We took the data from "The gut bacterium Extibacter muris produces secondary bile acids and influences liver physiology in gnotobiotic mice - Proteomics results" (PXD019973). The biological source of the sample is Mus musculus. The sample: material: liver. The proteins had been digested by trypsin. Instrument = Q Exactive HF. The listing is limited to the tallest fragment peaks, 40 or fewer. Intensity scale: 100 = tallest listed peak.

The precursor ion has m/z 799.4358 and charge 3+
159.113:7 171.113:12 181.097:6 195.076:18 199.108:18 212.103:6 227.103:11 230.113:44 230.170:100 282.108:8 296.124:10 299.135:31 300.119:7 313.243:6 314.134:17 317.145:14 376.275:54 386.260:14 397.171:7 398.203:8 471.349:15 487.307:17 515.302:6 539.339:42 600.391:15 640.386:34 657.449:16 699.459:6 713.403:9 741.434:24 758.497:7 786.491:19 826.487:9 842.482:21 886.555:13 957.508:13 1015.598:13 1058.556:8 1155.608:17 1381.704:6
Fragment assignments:
y1 +K[+229.1629]: 376.275
y2 +Y: 539.339
y3 +T: 640.386
y4 +T: 741.434
y5 +T: 842.482
y6 +D: 957.508
y7 +T: 1058.556
y8 +P: 1155.608
y10 +PE: 1381.704
b2 +TQ: 230.113
b3 +S: 317.145
b6 +VLK[+229.1629]: 886.555
b7 +E: 1015.598
b2-H2O: 212.103
b3-H2O: 299.135
b3-NH3: 300.119
b4-H2O: 398.203
internal PT-CO: 171.113
internal PT-H2O: 181.097
internal PT: 199.108
internal EP: 227.103
internal PTD-H2O: 296.124
internal PTD: 314.134
internal LK[+229.1629]: 471.349
internal K[+229.1629]E: 487.307
internal LK[+229.1629]E: 600.391
internal SVLK[+229.1629]: 657.449
internal VLK[+229.1629]E: 699.459
internal K[+229.1629]EPE: 713.403
whole tag: 230.170
Sequence: TQSVLK[+229.1629]EPEPTDTTTYK[+229.1629]
Confidence: secure, 99%
Runners-up: -
Formula: C100[13C]8H176N22[15N]2O36; Monoisotopic mass: 2395.2888 Da; Intensity explained: 86%; Bond coverage: 12 of 16; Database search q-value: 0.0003